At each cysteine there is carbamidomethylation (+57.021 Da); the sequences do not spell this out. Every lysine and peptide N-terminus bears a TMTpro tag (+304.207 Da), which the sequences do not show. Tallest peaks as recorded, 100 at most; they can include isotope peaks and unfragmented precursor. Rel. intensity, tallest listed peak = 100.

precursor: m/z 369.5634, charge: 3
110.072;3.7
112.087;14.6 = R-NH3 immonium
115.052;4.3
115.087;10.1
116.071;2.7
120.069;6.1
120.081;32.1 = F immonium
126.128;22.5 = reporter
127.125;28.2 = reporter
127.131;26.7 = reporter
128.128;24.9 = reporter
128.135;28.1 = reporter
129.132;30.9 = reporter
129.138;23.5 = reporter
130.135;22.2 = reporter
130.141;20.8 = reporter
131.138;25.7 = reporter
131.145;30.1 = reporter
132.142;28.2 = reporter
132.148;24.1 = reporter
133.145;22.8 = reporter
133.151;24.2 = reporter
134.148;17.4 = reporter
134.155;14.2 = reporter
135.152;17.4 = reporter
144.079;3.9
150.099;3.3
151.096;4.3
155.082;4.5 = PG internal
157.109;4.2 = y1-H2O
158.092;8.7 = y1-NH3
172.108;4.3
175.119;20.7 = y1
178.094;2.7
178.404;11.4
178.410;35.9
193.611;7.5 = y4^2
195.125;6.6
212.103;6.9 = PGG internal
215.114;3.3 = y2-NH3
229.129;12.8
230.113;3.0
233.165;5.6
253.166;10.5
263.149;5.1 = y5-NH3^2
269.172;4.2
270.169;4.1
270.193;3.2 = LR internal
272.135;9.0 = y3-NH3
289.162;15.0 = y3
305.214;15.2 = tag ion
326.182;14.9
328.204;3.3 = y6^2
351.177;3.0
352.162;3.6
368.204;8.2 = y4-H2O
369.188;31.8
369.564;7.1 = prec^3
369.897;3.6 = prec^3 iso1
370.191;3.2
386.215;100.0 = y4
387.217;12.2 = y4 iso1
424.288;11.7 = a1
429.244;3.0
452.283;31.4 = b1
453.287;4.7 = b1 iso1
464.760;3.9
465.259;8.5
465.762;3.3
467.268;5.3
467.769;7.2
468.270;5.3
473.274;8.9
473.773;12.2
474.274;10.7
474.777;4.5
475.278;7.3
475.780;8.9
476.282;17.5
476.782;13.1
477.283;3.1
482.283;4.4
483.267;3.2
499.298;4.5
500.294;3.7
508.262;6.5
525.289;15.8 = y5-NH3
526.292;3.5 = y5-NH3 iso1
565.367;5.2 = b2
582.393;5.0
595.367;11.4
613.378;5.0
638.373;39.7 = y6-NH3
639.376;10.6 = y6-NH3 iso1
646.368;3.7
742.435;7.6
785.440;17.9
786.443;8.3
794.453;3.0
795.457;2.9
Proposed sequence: FLRPGGR
Confidence: firm, 98%
Modifications: only the fixed ones
Theoretical neutral mass: 1105.6681 Da
Precursor mass error: +0.2 ppm
Cleavages seen: 5 of 6
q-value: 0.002
Protein match: 12S rRNA N(4)-cytidine methyltransferase METTL15 (METTL15, A6NJ78)
Location: 309-315
Protein's organism: Homo sapiens
Order taken from the database: none

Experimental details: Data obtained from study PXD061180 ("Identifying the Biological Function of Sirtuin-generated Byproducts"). Organism(s): Homo sapiens. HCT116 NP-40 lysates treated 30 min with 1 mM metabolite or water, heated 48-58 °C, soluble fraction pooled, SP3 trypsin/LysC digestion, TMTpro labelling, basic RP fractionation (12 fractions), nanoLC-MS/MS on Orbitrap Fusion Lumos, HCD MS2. Sample details: strain: HCT116; material: cell lysate; extract: soluble fraction after 48-58 °C heat gradient; multiplexed treatments: water control, O-acetyl-ADP-ribose, ADP-ribose, nicotinamide, NAD, AMP (1 mM each). Proteolysis was carried out with trypsin. The measurements used Orbitrap Fusion Lumos as the mass spectrometer and HCD for fragmentation.